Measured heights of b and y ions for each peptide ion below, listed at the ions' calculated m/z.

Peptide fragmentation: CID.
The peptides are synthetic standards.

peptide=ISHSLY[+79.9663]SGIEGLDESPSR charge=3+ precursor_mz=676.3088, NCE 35
1337.614 / 1.0 = b_12
1224.530 / 18.0 = b_11
1167.508 / 18.0 = b_10
1159.559 / 2.0 = y_11
1102.537 / 2.0 = y_10
1038.466 / 32.0 = b_9
989.453 / 18.0 = y_9
957.417 / 9.0 = y_17^2
926.904 / 22.0 = b_17^2
925.382 / 23.0 = b_8
913.901 / 12.0 = y_16^2
883.388 / 26.0 = b_16^2
868.360 / 13.0 = b_7
860.411 / 55.0 = y_8
845.372 / 7.0 = y_15^2
834.861 / 64.0 = b_15^2
803.389 / 21.0 = y_7
791.345 / 77.0 = b_14^2
781.328 / 20.0 = b_6
745.314 / 5.0 = y_13^2
726.824 / 84.0 = b_13^2
690.305 / 100.0 = y_6
669.310 / 24.0 = b_12^2
623.799 / 15.0 = y_12^2
612.768 / 82.0 = b_11^2
584.258 / 72.0 = b_10^2
580.283 / 8.0 = y_11^2
575.278 / 57.0 = y_5
551.772 / 10.0 = y_10^2
519.736 / 35.0 = b_9^2
495.230 / 29.0 = y_9^2
463.194 / 13.0 = b_8^2
446.236 / 55.0 = y_4
434.684 / 3.0 = b_7^2
430.709 / 10.0 = y_8^2
425.214 / 5.0 = b_4
402.198 / 6.0 = y_7^2
391.168 / 7.0 = b_6^2
359.204 / 54.0 = y_3
345.656 / 6.0 = y_6^2
338.182 / 3.0 = b_3
288.143 / 7.0 = y_5^2
269.653 / 3.0 = b_5^2
262.151 / 7.0 = y_2
213.111 / 7.0 = b_4^2
201.123 / 3.0 = b_2

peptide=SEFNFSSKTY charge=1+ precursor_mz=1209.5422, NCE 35
1028.468 / 100.0 = b_9
993.468 / 30.0 = y_8
927.421 / 19.0 = b_8
846.399 / 7.0 = y_7
799.326 / 9.0 = b_7
732.356 / 7.0 = y_6
712.294 / 7.0 = b_6
625.262 / 19.0 = b_5
585.288 / 10.0 = y_5
498.256 / 6.0 = y_4
478.193 / 4.0 = b_4
411.224 / 4.0 = y_3
364.150 / 2.0 = b_3

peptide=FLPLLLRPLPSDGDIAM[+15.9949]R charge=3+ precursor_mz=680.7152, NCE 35
1187.573 / 1.0 = y_11
1063.703 / 2.0 = b_9
977.436 / 1.0 = y_9
890.493 / 36.0 = y_16^2
853.566 / 3.0 = b_7
824.477 / 1.0 = b_15^2
785.424 / 4.0 = y_14^2
728.882 / 9.0 = y_13^2
697.465 / 2.0 = b_6
672.340 / 8.0 = y_12^2
594.290 / 100.0 = y_11^2
584.381 / 5.0 = b_5
489.221 / 5.0 = y_9^2
471.297 / 1.0 = b_4
427.287 / 1.0 = b_7^2
261.160 / 3.0 = b_2

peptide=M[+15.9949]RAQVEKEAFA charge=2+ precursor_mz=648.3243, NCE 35
1059.525 / 12.0 = b_9
992.505 / 4.0 = y_9
988.488 / 16.0 = b_8
859.445 / 28.0 = b_7
731.350 / 96.0 = b_6
694.341 / 8.0 = y_6
603.800 / 100.0 = b_10^2
602.308 / 80.0 = b_5
565.298 / 24.0 = y_5
530.266 / 88.0 = b_9^2
503.239 / 36.0 = b_4
494.748 / 60.0 = b_8^2
461.237 / 4.0 = y_8^2
437.203 / 4.0 = y_4
430.226 / 12.0 = b_7^2
375.181 / 4.0 = b_3
304.144 / 8.0 = b_2
237.123 / 8.0 = y_2

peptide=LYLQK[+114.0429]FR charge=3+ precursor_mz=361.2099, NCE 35
692.384 / 4.0 = y_4
564.325 / 14.0 = y_3
518.297 / 4.0 = b_4
484.769 / 67.0 = y_6^2
403.238 / 100.0 = y_5^2
390.239 / 5.0 = b_3
380.721 / 2.0 = b_5^2
346.696 / 11.0 = y_4^2
322.187 / 15.0 = y_2
282.666 / 20.0 = y_3^2
277.155 / 31.0 = b_2
175.119 / 4.0 = y_1

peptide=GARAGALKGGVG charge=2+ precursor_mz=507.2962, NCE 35
839.485 / 4.0 = b_10
782.463 / 7.0 = b_9
729.425 / 8.0 = y_9
725.442 / 76.0 = b_8
658.388 / 5.0 = y_8
601.367 / 3.0 = y_7
597.347 / 100.0 = b_7
530.330 / 5.0 = y_6
484.263 / 40.0 = b_6
478.785 / 6.0 = y_11^2
469.780 / 84.0 = b_11^2
443.267 / 6.0 = y_10^2
420.246 / 42.0 = b_10^2
417.246 / 18.0 = y_5
413.226 / 23.0 = b_5
391.735 / 30.0 = b_9^2
363.224 / 12.0 = b_8^2
356.204 / 7.0 = b_4
299.177 / 1.0 = b_7^2
289.151 / 4.0 = y_4
285.167 / 10.0 = b_3
242.635 / 3.0 = b_6^2
175.108 / 4.0 = y_2

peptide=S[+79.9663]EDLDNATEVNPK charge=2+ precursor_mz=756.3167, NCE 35
1365.521 / 1.0 = b_12
1268.468 / 29.0 = b_11
1215.585 / 11.0 = y_11
1154.425 / 28.0 = b_10
1100.558 / 18.0 = y_10
1055.356 / 6.0 = b_9
987.474 / 61.0 = y_9
926.314 / 5.0 = b_8
872.447 / 42.0 = y_8
825.266 / 13.0 = b_7
687.367 / 64.0 = y_6
640.186 / 15.0 = b_5
608.296 / 3.0 = y_11^2
586.320 / 40.0 = y_5
550.783 / 3.0 = y_10^2
525.159 / 13.0 = b_4
457.277 / 30.0 = y_4
412.075 / 32.0 = b_3
358.208 / 100.0 = y_3
297.048 / 6.0 = b_2
244.166 / 27.0 = y_2

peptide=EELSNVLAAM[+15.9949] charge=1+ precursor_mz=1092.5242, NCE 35
927.478 / 100.0 = b_9
856.441 / 60.0 = b_8
834.439 / 9.0 = y_8
785.404 / 39.0 = b_7
721.355 / 8.0 = y_7
672.320 / 23.0 = b_6
634.323 / 6.0 = y_6
573.251 / 1.0 = b_5
520.280 / 8.0 = y_5
421.212 / 16.0 = y_4
372.177 / 4.0 = b_3

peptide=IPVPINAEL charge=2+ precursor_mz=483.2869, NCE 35
834.472 / 100.0 = b_8
705.429 / 18.0 = b_7
656.361 / 25.0 = y_6
634.392 / 7.0 = b_6
559.309 / 2.0 = y_5
520.349 / 16.0 = b_5
446.225 / 11.0 = y_4
332.182 / 3.0 = y_3
310.213 / 17.0 = b_3
261.145 / 5.0 = y_2
211.144 / 3.0 = b_2

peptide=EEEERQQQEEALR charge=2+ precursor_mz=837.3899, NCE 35
1499.661 / 64.0 = b_12
1415.687 / 2.0 = y_11
1386.577 / 40.0 = b_11
1315.540 / 85.0 = b_10
1186.497 / 98.0 = b_9
1057.454 / 39.0 = b_8
1001.501 / 87.0 = y_8
929.396 / 53.0 = b_7
873.442 / 23.0 = y_7
801.337 / 54.0 = b_6
772.869 / 32.0 = y_12^2
750.334 / 3.0 = b_12^2
745.384 / 27.0 = y_6
708.347 / 21.0 = y_11^2
693.792 / 10.0 = b_11^2
673.279 / 100.0 = b_5
658.273 / 18.0 = b_10^2
643.826 / 37.0 = y_10^2
617.325 / 19.0 = y_5
593.752 / 11.0 = b_9^2
579.305 / 23.0 = y_9^2
529.231 / 7.0 = b_8^2
517.178 / 5.0 = b_4
501.254 / 2.0 = y_8^2
488.283 / 94.0 = y_4
465.202 / 4.0 = b_7^2
437.225 / 2.0 = y_7^2
401.172 / 1.0 = b_6^2
388.135 / 7.0 = b_3
359.240 / 66.0 = y_3
288.203 / 7.0 = y_2
259.092 / 7.0 = b_2